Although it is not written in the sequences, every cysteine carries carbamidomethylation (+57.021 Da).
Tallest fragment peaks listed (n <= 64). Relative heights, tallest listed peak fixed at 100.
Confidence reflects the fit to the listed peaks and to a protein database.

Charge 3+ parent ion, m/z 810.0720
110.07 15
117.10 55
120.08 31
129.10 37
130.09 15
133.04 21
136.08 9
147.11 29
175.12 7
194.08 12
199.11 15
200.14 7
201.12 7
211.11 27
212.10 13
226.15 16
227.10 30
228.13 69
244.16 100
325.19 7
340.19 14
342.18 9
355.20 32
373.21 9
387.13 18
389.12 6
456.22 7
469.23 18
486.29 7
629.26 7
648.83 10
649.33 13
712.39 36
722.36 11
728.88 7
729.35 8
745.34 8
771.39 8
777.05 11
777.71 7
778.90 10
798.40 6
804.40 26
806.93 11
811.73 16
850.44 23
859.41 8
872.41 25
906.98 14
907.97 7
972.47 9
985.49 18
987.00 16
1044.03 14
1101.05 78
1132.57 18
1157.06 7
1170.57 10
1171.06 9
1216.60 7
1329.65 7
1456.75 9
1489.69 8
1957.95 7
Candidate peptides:
1. VQNNCLSRPNIFLCPEIEPK - high
Mods: only the fixed ones | Molecular formula: C105H170N30O32S2 | Calculated mass: 2427.2039 Da | Share of listed intensity explained: 80% | Protein's organism: Homo sapiens | Cleavage: one end was not made by the enzyme
Fragment ions:
- 120.08: imm(F)
- 129.10: y1-H2O
- 130.09: y1-NH3
- 133.04: imm(C(cam))
- 147.11: y1
- 199.11: internal-PE-CO
- 200.14: a2
- 201.12: internal-LS
- 211.11: b2-NH3
- 212.10: internal-PN
- 226.15: y2-H2O
- 227.10: internal-PE
- 228.13: b2
- 244.16: y2
- 325.19: internal-PNI
- 340.19: internal-PEI
- 342.18: b3
- 355.20: y3-H2O
- 373.21: y3
- 387.13: internal-CPE
- 389.12: internal-NNC
- 456.22: b4
- 469.23: internal-PEIE
- 486.29: y4
- 648.83: b11++
- 649.33: b11++ isotope
- 712.39: y6
- 722.36: b12++
- 728.88: y12++
- 777.05: y19+++
- 778.90: b13++
- 804.40: prec-NH3+++
- 806.93: y13++
- 850.44: y14++
- 872.41: y7
- 906.98: y15++
- 972.47: b8
- 985.49: y8
- 987.00: y16++
- 1044.03: y17++
- 1101.05: y18++
- 1132.57: y9
- 1456.75: y12

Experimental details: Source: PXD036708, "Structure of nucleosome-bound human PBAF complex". Sample species: Homo sapiens. Sample details: strain: Expi293F; material: purified recombinant PBAF complex bound to acetylated nucleosome; treatment: DSS cross-linking with ADP-BeF3. Enzyme: trypsin. How were the spectra acquired? On Q Exactive, using HCD.